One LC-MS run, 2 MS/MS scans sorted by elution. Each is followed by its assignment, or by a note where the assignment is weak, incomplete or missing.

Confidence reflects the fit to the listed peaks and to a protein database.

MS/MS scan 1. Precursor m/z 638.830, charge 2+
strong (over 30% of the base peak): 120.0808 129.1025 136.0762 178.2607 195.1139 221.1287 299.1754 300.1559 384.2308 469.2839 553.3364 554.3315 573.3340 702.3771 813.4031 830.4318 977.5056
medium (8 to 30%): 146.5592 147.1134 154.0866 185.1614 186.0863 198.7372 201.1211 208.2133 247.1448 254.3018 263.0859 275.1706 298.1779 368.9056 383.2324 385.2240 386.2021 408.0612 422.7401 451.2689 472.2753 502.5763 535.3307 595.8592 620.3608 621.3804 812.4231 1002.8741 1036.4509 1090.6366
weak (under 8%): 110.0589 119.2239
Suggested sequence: DAIFQEGIQQK - secure, 99%
Modifications: none; Theoretical neutral mass: 1275.6459 Da; Matched intensity: 34%; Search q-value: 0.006; Observed mass: 1275.645 Da; Residues the ladder does not order: D1-I3, G7-Q9
What each peak is:
  120.0808 F immonium
  129.1025 y1-H2O
  147.1134 y1
  275.1706 y2
  300.1559 b3
  386.2021 y3-NH3
  573.3340 y5
  702.3771 y6
  812.4231 y7-H2O
  813.4031 y7-NH3
  830.4318 y7
  977.5056 y8

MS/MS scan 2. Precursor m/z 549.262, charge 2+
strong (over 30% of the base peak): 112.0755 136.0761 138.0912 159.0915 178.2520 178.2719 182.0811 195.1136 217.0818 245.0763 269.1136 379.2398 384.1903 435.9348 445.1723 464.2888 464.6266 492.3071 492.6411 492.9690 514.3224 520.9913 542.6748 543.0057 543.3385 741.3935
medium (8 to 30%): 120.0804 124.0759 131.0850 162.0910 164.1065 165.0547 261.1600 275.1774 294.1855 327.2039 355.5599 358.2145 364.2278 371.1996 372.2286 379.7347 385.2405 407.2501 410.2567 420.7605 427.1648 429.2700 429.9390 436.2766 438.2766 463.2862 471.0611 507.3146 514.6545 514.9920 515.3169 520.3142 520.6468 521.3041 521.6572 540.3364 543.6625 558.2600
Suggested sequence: EEWILTGSY - favoured, 65% or other - outside chance, 35%
Observed mass: 1096.509 Da
What each peak is:
  136.0761 Y immonium
  159.0915 W immonium
  182.0811 y1
  269.1136 y2
  427.1648 b3-H2O
  445.1723 b3
  558.2600 b4

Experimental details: The sample under study is from Homo sapiens. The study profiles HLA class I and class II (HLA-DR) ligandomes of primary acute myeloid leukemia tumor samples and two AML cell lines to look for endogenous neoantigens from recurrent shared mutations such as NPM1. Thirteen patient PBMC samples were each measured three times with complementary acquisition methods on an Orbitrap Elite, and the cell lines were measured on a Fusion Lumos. Sample details: clinical group: acute myeloid leukemia; extract: HLA-bound peptides (immunoprecipitation). No protease step here; the peptides were measured undigested. Fragmentation was done with HCD.